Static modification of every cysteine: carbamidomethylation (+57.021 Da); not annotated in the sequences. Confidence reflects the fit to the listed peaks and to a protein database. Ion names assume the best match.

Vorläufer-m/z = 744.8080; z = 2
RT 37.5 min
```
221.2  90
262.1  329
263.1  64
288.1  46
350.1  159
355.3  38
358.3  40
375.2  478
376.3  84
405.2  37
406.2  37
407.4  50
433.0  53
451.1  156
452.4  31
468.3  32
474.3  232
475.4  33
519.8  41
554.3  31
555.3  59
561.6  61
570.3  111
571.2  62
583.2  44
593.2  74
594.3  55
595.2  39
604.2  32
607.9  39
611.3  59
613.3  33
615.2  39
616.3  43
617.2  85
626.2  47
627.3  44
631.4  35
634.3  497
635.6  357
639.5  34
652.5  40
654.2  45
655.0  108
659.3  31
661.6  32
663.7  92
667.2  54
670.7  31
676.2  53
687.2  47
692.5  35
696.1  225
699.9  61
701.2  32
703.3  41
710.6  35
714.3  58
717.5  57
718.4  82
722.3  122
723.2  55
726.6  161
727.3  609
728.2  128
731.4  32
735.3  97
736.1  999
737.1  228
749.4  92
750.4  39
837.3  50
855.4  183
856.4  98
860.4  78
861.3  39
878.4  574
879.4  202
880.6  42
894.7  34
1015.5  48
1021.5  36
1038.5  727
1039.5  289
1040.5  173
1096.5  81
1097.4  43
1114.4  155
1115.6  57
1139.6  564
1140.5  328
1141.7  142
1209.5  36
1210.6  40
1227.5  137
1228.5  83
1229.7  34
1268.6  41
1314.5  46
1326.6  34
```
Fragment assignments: b2 = 221.2 | y2 = 262.1 | b3 = 350.1 | y3 = 375.2 | y3 isotope = 376.3 | b4 = 451.1 | y4 = 474.3 | y4 isotope = 475.4 | y8(2+) = 519.8 | y9(2+) = 570.3 | a5 = 583.2 | b5-H2O = 593.2 | b5 = 611.3 | y5 = 634.3 | b6-H2O = 722.3 | b6-H2O isotope = 723.2 | y6-H2O = 731.4 | precursor-H2O(2+) = 736.1 | y6 = 749.4 | y6 isotope = 750.4 | b7-H2O = 837.3 | b7 = 855.4 | b7 isotope = 856.4 | y7-H2O = 860.4 | y7 = 878.4 | y7 isotope = 879.4 | y8-NH3 = 1021.5 | y8 = 1038.5 | y8 isotope = 1039.5 | b9-H2O = 1096.5 | b9-H2O isotope = 1097.4 | b9 = 1114.4 | b9 isotope = 1115.6 | y9 = 1139.6 | y9 isotope = 1140.5 | b10-H2O = 1209.5 | b10 = 1227.5 | b10 isotope = 1228.5 | y10 = 1268.6 | b11 = 1314.5
Sequence: YGETCEDCVLSR
Assignment confidence: 99%
PTMs: only the fixed ones; Molecular formula: C59H93N17O24S2; Mass error: -0.4 ppm; Share of listed intensity explained: 63%; Residues whose order the peaks leave open: Y1-G2

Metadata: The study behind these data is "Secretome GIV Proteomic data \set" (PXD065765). The specimen is from Grouper iridovirus. The protease used was trypsin. Instrument: LTQ Orbitrap Velos (fragmentation by CID). Fragment m/z values are accurate only to about 0.5.